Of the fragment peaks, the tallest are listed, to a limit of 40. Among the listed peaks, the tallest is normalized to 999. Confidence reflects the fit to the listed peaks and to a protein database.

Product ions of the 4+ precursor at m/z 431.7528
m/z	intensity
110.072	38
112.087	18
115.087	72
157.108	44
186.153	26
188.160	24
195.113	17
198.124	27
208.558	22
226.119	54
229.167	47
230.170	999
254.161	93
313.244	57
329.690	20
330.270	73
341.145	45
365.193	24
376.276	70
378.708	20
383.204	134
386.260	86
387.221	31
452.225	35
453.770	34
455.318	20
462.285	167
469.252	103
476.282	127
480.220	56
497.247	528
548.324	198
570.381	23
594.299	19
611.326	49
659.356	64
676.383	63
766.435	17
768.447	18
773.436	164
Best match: RPENPK[+229.1629]PQDGK[+229.1629]
Confidence: 99%
Modified residues: a TMT 6/10/11-plex tag on K6 and a TMT 6/10/11-plex tag on K11; Molecular formula: C69[13C]8H128N20[15N]2O22; Precursor mass error: +2.2 ppm; Intensity explained: 77%; Bonds covered: 8 of 10; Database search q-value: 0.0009; Species: Mus musculus
What each peak is: imm R-NH3 (112.087), int(PQ-CO) (198.124), int(PQ) (226.119), whole tag (230.170), b2 (254.161), y4-H2O²⁺ (329.690), int(PEN) (341.145), b3-H2O (365.193), y1 (376.276), y5-NH3²⁺ (378.708), b3 (383.204), y5²⁺ (387.221), int(PK[+229.1629]) (455.318), a4 (469.252), b6²⁺ (476.282), b4-NH3 (480.220), b4 (497.247), y3 (548.324), b5 (594.299), y4-NH3 (659.356), y4 (676.383), y5 (773.436)

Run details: Material from Mus musculus was analysed. The sample: material: heart; mixed conditions: sexes and strains or genotypes in one TMT set; fraction: 3. The digest was prepared with trypsin. For these measurements the instrument was Q Exactive HF and fragmentation was done by HCD.